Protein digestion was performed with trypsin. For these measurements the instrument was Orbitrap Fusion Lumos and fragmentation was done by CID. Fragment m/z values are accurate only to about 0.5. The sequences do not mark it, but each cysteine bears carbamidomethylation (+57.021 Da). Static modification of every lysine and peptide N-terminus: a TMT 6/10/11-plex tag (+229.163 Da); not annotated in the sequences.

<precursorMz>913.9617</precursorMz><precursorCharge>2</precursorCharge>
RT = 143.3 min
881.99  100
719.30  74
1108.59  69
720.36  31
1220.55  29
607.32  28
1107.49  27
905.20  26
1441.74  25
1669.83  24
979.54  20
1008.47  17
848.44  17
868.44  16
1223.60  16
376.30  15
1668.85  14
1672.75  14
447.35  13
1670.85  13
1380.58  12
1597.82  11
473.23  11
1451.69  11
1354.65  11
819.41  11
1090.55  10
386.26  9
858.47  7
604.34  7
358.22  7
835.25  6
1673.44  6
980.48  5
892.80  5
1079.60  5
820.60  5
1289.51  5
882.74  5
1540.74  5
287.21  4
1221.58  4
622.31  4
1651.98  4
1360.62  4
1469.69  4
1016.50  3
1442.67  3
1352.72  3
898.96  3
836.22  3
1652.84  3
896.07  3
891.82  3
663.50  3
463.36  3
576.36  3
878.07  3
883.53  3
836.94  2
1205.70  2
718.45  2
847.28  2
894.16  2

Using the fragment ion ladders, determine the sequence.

Charge 2+ and m/z 913.9617 put the neutral mass of the precursor at 1825.909 Da.

Reading from the C-terminal end, the y series starts at water plus a proton (19.018):
y1 376.30: +357.28 = K(+229.16)
y2 447.35: +71.05 = A
y3 607.32: +159.97 = C(+57.02)
y5 819.41: +212.09 = a mass that would fit D + P, or L/I + V
y6 979.54: +160.13 = C(+57.02)
y7 1108.59: +129.05 = E
y8 1223.60: +115.01 = D
y9 1354.65: +131.05 = M
y10 1441.74: +87.09 = S
y11 1540.74: +99.00 = V
Whole peptide (MH+) minus the last y ion: 286.18 = G with the terminal +229.16

Reading from the N-terminal end, the b series starts at a proton (1.007):
b1 287.21: +286.20 = G with the terminal +229.16
b2 386.26: +99.05 = V
b3 473.23: +86.97 = S
b4 604.34: +131.11 = M
b5 719.30: +114.96 = D
b6 848.44: +129.14 = E
b7 1008.47: +160.03 = C(+57.02)
b8 1107.49: +99.02 = V
b9 1220.55: +113.06 = L/I
b10 1380.58: +160.03 = C(+57.02)
b11 1451.69: +71.11 = A
Between the last b ion and the whole peptide (MH+ - H2O): 357.22 = K(+229.16)

Sequence matched: GVSMDECVLCAK (theoretical mass 1825.914 Da). Telling L from I takes more than these masses.

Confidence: almost certain, 99%
Interpreted peaks: y1 = 376.30, y2 = 447.35, y3 = 607.32, y5 = 819.41, y6 = 979.54, y7 = 1108.59, y8 = 1223.60, y9 = 1354.65, y10 = 1441.74, y11 = 1540.74, b1 = 287.21, b2 = 386.26, b3 = 473.23, b4 = 604.34, b5 = 719.30, b6 = 848.44, b7 = 1008.47, b8 = 1107.49, b9 = 1220.55, b10 = 1380.58, b11 = 1451.69, y7-H2O = 1090.55, y8-H2O = 1205.70, a4 = 576.36, a8 = 1079.60, a10 = 1352.72, precursor-H2O^2 = 905.20, y5 iso1 = 820.60, b9 iso1 = 1221.58, y10 iso1 = 1442.67